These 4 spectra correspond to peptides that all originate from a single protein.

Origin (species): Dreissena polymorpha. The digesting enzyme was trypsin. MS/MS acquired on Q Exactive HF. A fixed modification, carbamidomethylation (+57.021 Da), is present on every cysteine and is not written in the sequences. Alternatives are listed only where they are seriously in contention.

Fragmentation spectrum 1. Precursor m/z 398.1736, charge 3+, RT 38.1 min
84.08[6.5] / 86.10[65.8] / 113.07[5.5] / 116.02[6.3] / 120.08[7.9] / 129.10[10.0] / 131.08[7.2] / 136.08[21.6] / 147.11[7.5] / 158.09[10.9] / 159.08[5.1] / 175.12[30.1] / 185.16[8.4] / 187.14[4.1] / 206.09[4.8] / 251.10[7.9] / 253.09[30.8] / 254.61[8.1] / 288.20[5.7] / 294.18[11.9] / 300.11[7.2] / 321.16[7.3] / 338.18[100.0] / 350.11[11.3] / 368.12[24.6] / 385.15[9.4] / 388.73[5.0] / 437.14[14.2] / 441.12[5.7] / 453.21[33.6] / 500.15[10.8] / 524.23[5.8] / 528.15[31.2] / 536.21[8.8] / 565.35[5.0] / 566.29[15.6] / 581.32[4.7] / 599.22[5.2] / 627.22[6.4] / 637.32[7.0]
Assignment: DHDCVLDYR
P(correct): 0.99
Other possibilities: nothing close
Peaks accounted for: 338.18 y(2); 86.10 imm(L/I); 453.21 y(3); 528.15 b(4); 253.09 b(2); 175.12 y(1); 368.12 b(3); 136.08 imm(Y); 566.29 y(4); 350.11 b(3)-H2O; 158.09 y(1)-NH3; 500.15 a(4); 321.16 y(2)-NH3; 627.22 b(5); 599.22 a(5)

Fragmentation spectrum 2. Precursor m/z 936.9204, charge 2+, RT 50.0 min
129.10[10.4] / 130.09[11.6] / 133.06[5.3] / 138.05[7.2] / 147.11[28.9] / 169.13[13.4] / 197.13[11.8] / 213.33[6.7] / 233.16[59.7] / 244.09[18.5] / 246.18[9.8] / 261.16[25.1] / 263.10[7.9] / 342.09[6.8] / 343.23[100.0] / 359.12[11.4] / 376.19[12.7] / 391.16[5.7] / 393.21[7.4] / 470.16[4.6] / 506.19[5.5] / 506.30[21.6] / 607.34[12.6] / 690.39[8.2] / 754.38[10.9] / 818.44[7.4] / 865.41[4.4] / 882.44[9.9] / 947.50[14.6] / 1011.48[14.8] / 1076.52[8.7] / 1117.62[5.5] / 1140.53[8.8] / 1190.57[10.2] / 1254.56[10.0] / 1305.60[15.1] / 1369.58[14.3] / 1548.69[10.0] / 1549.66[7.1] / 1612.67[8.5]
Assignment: LFDQDNEEQM[Oxidation]TYPVK
P(correct): 0.99
Other possibilities: nothing close
Peaks accounted for: 343.23 y(3); 233.16 a(2); 147.11 y(1); 261.16 b(2); 506.30 y(4); 244.09 internal-DQ; 1305.60 y(11)-CH4SO; 1011.48 y(8); 1369.58 y(11); 169.13 internal-PV-CO; 376.19 b(3); 607.34 y(5); 197.13 internal-PV; 130.09 y(1)-NH3; 359.12 internal-DQD; 754.38 y(6); 129.10 y(1)-H2O; 1190.57 y(10)-CH4SO; 1254.56 y(10); 1548.69 y(13)-CH4SO; 882.44 y(7); 246.18 y(2); 1140.53 y(9); 1076.52 y(9)-CH4SO; 1612.67 y(13); 263.10 internal-FD; 818.44 y(7)-CH4SO; 391.16 internal-FDQ; 506.19 internal-FDQD; 865.41 y(7)-NH3

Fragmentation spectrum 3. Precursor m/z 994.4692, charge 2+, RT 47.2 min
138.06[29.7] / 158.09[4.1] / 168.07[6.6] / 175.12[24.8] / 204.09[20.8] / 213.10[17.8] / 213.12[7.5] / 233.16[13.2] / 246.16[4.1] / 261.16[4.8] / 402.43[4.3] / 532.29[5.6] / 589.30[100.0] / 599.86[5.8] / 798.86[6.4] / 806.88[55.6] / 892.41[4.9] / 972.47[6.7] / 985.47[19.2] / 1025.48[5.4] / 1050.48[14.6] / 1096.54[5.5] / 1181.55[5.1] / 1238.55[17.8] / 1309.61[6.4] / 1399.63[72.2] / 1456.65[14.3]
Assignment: FIDRFAGMSATSDSGAQAR
P(correct): 0.99
Other possibilities: nothing close
Peaks accounted for: 589.30 y(6); 1399.63 b(13); 806.88 y(16)^2+; 175.12 y(1); 985.47 parent-H2O^2+; 1238.55 y(13); 1050.48 y(11); 1456.65 y(15); 233.16 a(2); 798.86 b(16)-H2O^2+; 532.29 b(4); 1025.48 b(9); 892.41 y(9); 261.16 b(2); 246.16 y(2); 158.09 y(1)-NH3

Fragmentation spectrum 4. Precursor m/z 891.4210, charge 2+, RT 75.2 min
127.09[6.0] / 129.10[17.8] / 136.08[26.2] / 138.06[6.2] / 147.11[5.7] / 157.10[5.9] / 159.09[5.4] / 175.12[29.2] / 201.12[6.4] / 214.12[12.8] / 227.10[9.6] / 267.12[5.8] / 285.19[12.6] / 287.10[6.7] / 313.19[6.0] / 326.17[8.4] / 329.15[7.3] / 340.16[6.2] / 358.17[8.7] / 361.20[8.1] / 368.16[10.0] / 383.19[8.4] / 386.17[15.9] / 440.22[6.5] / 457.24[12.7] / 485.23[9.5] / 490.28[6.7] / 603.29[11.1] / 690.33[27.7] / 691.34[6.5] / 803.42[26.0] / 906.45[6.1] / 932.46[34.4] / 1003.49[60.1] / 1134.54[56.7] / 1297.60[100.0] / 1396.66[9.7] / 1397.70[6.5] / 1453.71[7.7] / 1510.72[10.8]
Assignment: GDVGGVYMAELSNQWR
P(correct): 0.99
Other possibilities: nothing close
Peaks accounted for: 1297.60 y(10); 1003.49 y(8); 1134.54 y(9); 932.46 y(7); 175.12 y(1); 690.33 y(5); 136.08 imm(Y); 803.42 y(6); 129.10 internal-VG-CO; 386.17 b(5); 214.12 internal-VGG; 457.24 a(6); 1510.72 y(13); 368.16 b(5)-H2O; 1396.66 y(11); 485.23 b(6); 358.17 a(5); 361.20 y(2); 1453.71 y(12); 329.15 b(4); 201.12 internal-LS; 313.19 internal-VGGV; 157.10 internal-VG; 159.09 imm(W)

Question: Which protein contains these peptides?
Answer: C3/C5 convertase (DPMN_149684, A0A9D4J5J2).

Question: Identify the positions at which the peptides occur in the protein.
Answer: DHDCVLDYR (79-87), FIDRFAGMSATSDSGAQAR (162-180), LFDQDNEEQMTYPVK (466-480), GDVGGVYMAELSNQWR (611-626).

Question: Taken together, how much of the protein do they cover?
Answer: That is 59 of 741 residues, so 8%.